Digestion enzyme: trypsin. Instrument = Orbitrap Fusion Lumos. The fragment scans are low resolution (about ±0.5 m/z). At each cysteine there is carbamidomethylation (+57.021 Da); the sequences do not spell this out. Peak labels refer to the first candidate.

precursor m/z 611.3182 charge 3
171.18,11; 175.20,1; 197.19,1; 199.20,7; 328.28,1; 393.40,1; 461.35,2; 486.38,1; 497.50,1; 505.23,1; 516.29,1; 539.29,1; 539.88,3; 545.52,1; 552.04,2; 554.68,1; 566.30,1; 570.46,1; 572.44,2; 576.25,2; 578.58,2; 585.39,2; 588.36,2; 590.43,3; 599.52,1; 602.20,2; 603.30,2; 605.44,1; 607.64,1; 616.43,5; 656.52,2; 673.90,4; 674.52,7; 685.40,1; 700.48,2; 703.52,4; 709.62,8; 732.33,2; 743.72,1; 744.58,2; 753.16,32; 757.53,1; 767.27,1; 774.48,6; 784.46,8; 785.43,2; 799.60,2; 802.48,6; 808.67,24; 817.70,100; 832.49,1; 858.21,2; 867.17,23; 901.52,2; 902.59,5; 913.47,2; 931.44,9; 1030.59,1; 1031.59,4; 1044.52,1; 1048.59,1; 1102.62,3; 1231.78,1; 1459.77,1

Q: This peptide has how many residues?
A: A total of 17 residues.

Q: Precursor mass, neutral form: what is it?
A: Result 1830.933 Da; calc: (m/z − 1.00728) × 3.

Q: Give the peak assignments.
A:
- a2, 171.18
- b2, 199.20
- y4, 461.35
- y16^3, 578.58
- y5, 590.43
- y11^2, 616.43
- y12^2, 673.90
- y6, 703.52
- y13^2, 709.62
- y14^2, 753.16
- y7, 774.48
- y15-18^2, 808.67
- y15^2, 817.70
- y16-18^2, 858.21
- y16^2, 867.17
- y8, 902.59
- y9, 1031.59
- y10, 1102.62

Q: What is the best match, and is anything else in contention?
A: VVESADEAEKALESAKR [99%]

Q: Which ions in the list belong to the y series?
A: y4, y5, y6, y7, y8, y9, y10, y11, y12, y13, y14, y15 and y16.

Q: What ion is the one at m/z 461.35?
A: For m/z 461.35, the assignment is y4: the last 4 residues (SAKR), charge 1+.

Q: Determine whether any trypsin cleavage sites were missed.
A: Yes: after K10 and K16 (2 in all).